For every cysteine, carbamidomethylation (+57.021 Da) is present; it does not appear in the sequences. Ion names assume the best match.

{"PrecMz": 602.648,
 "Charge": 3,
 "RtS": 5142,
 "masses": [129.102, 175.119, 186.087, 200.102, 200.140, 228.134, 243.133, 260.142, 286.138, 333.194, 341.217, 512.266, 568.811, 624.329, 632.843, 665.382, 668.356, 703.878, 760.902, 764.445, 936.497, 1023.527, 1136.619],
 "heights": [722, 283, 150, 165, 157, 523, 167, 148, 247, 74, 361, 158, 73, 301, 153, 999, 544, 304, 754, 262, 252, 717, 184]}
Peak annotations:
- 175.119: y1
- 186.087: int NA
- 200.102: int AQ
- 200.140: int IN-CO
- 228.134: int IN
- 286.138: b3
- 333.194: y5++
- 512.266: y9++
- 568.811: y10++
- 624.329: y11-NH3++
- 632.843: y11++
- 665.382: y5
- 668.356: y12++
- 703.878: y13++
- 760.902: y14++
- 764.445: y6
- 936.497: y8
- 1023.527: y9
- 1136.619: y10
Peptide call: DGINAAQLSGDVPQHKR [99%]
PTMs: none
Formula: C75H124N26O26
Calculated mass: 1804.9180 Da
Backbone bonds with an ion: 10 of 16
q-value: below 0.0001
Protein match: ATP-dependent RNA helicase RhlB (rhlB, Q88NB7)
Location: 280-296
Species: Pseudomonas putida
Measured neutral mass: 1804.922 Da
Order not shown by the fragments: D1-I3, G10-D11, P13-K16

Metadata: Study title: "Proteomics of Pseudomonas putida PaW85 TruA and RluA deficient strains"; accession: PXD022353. Taxonomy: Pseudomonas putida KT2440. Sample details: strain: PaW85 (KT2440 isogenic); material: whole cells; genotype: wild type; medium: M9 glucose + casamino acids; time: mid-log phase. Proteins were digested with trypsin. Instrument for these spectra: LTQ Orbitrap XL.